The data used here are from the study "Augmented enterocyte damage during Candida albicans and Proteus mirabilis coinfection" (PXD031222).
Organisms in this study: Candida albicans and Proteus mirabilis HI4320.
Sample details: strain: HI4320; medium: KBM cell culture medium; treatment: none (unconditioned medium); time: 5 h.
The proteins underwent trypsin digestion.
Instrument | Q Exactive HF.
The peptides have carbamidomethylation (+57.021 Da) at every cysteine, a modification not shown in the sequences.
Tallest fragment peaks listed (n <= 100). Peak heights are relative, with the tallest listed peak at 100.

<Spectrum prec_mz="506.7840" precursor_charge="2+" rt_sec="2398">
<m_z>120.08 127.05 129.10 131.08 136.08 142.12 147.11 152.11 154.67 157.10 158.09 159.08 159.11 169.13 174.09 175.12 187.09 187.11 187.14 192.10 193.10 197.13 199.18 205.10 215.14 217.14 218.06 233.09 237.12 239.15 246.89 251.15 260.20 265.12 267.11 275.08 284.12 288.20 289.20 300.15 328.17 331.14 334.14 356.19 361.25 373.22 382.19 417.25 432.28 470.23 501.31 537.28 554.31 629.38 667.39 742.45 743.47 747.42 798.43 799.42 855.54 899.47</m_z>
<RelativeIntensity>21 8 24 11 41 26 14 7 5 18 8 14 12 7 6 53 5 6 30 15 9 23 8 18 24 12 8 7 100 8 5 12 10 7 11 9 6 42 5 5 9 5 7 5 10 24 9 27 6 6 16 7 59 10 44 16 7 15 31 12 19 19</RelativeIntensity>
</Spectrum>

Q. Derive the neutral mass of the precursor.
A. 1011.553 Da, where the mass equals 2 times (m/z − 1.00728).

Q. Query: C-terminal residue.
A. Arginine (R)

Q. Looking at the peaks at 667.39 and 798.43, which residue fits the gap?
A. The peaks are 131.04 apart, matching methionine (M) with residue mass 131.04.

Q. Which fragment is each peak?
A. 554.31 [y4], 175.12 [y1], 667.39 [y5], 288.20 [y2], 798.43 [y6], 187.14 [a2], 417.25 [y3], 215.14 [b2], 197.13 [b2-H2O], 899.47 [y7], 328.17 [b3-H2O], 382.19 [int(MLH)], 158.09 [y1-NH3], 537.28 [y4-NH3]

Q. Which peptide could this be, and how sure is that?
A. LTMLHELR 99%

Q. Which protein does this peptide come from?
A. Glycine--tRNA ligase beta subunit (glyS, B4EZ95, Proteus mirabilis), residues 670 to 677.

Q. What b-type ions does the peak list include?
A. b2.

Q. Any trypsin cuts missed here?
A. None.

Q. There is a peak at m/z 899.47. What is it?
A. The ion y7 gives the peak at m/z 899.47; it corresponds to the last 7 residues (TMLHELR), charge 1+.